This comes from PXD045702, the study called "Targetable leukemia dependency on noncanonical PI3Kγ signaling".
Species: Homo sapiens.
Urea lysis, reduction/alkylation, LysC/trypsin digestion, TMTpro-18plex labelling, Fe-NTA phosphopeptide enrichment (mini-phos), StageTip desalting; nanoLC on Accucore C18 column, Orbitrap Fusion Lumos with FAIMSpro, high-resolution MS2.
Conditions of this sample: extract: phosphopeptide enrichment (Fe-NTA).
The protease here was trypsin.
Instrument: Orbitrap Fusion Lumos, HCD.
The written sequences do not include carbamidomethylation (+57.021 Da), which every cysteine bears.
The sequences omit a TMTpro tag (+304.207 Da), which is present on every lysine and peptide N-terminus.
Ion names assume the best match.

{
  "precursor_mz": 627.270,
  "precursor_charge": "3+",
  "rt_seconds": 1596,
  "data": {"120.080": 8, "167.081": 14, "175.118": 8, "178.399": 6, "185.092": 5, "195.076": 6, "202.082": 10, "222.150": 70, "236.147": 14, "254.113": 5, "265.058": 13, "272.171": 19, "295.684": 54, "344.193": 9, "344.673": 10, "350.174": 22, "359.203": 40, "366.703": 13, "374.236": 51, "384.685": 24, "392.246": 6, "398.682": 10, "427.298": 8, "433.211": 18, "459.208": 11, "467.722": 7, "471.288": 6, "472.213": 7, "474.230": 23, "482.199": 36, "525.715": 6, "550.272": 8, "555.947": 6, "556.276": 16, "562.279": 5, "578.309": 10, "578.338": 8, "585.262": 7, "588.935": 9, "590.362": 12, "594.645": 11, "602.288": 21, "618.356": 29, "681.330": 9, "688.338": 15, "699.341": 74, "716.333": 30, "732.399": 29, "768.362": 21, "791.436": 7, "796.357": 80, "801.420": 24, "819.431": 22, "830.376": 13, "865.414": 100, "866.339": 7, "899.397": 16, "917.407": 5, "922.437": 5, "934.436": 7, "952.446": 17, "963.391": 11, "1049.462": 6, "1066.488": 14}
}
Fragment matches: 175.118 is y1; 272.171 is y2; 359.203 is y3; 474.230 is y4; 602.288 is y5; 699.341 is y6; 350.174 is y6(2+); 866.339 is y7; 963.391 is y8; 482.199 is y8(2+); 525.715 is y9(2+); 472.213 is b1; 716.333 is b3; 830.376 is b4; 917.407 is b5; 585.262 is y5-NH3; 681.330 is y6-H2O; 768.362 is y7-H3PO4; 384.685 is y7-H3PO4(2+); 865.414 is y8-H3PO4; 433.211 is y8-H3PO4(2+); 952.446 is y9-H3PO4; 1066.488 is y10-H3PO4; 471.288 is b2-H3PO4; 618.356 is b3-H3PO4; 732.399 is b4-H3PO4; 819.431 is b5-H3PO4; 899.397 is b5-H2O; 688.338 is a3; 167.081 is int. SP-H2O; 185.092 is int. SP; 202.082 is int. NS; 265.058 is int. PS[Phospho]; 120.080 is immonium F
Likeliest peptide: S[Phospho]PFNSPS[Phospho]PQDSPR (almost certain)
Modified residues: phosphorylation on S1 and phosphorylation on S7; Elemental formula: C68[13C]7H117N19[15N]2O31P2; Monoisotopic mass: 1878.7875 Da; Explained intensity: 59%; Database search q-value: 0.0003; Protein: Nuclear factor 1 C-type (NFIC, P08651); Residues: 333-345; Taxon: Homo sapiens; Precursor neutral mass: 1878.788 Da